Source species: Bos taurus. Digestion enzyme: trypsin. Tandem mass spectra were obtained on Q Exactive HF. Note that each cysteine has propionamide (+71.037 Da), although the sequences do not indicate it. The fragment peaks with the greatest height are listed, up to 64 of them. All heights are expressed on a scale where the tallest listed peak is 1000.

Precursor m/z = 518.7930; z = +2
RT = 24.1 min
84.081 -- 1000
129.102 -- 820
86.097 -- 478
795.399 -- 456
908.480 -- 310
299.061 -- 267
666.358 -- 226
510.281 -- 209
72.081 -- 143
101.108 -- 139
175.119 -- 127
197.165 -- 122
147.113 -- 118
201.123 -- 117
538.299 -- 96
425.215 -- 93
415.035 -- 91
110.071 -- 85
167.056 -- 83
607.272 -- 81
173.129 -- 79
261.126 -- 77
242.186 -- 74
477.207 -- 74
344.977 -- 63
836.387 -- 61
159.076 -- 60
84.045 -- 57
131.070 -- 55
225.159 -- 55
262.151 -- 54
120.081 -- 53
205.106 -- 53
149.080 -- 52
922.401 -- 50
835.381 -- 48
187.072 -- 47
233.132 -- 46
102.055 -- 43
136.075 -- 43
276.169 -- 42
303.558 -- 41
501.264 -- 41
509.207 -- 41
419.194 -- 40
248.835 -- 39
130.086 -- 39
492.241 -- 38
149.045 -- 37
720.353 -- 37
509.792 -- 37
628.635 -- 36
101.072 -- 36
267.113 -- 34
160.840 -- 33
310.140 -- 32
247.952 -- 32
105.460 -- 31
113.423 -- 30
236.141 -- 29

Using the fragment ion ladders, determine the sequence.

In neutral form, the 2+ precursor at m/z 518.7930 has a mass of 1035.571 Da.

y ions in order from the C-terminus, measured from water plus a proton (19.018):
y1 175.119: +156.101 = R
y2 262.151: +87.032 = S
y3 425.215: +163.064 = Y
y4 538.299: +113.084 = L/I
y5 666.358: +128.059 = Q
y6 795.399: +129.041 = E
y7 908.480: +113.081 = L/I
MH+ minus the last y ion: 128.10 = K

The peptide assignment is KLEQLYSR, for which the calculated mass is 1035.571 Da. The masses do not tell L from I, so that choice is not read from the ladders.

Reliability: 99%
Annotated peaks:
175.119 → y1
262.151 → y2
425.215 → y3
538.299 → y4
666.358 → y5
795.399 → y6
908.480 → y7
242.186 → b2
225.159 → b2-NH3
101.108 → a1
509.792 → parent-H2O^2
510.281 → parent-NH3^2
84.045 → imm. E-H2O
84.081 → imm. K-NH3
86.097 → imm. L/I
101.072 → imm. Q
102.055 → imm. E
136.075 → imm. Y
Likely co-fragmented peptide: LSDLDSETR, 2+, precursor 518.25. Ions: b2 201.123, y2 276.169, y4 492.241, y5 607.272, y6 720.353, y7 835.381